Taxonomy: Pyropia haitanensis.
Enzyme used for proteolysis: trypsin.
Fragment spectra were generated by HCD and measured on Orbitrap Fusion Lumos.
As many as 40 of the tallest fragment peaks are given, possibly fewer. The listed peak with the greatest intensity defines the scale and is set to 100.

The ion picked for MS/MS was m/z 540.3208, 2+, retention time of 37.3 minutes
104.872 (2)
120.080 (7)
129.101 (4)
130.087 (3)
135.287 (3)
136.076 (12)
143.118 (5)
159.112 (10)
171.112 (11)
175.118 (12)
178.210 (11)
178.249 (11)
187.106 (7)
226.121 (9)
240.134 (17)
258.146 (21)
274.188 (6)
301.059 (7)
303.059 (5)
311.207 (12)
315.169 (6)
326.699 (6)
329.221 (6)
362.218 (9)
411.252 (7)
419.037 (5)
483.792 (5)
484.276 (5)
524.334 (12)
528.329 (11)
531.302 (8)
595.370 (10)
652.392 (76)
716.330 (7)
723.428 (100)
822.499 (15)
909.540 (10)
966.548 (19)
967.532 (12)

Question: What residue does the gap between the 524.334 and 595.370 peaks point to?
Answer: gap=71.036; residue=alanine (A); residue mass=71.037

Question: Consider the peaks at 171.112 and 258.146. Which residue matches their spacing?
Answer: The residue mass of serine (S) is 87.032, which matches the gap of 87.034.

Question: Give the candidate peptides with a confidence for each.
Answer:
  LGSVAGALHVR 0.99

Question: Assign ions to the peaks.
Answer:
a2 143.118
b2 171.112
y1 175.118
b3-H2O 240.134
b3 258.146
y2 274.188
int. GSVA 315.169
y6++ 326.699
y7++ 362.218
y3 411.252
y4 524.334
y5 595.370
y6 652.392
y7 723.428
y8 822.499
y9 909.540
y10 966.548

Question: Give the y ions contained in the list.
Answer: y1, y2, y3, y4, y5, y6, y7, y8, y9 and y10.

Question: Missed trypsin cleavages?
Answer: No, none.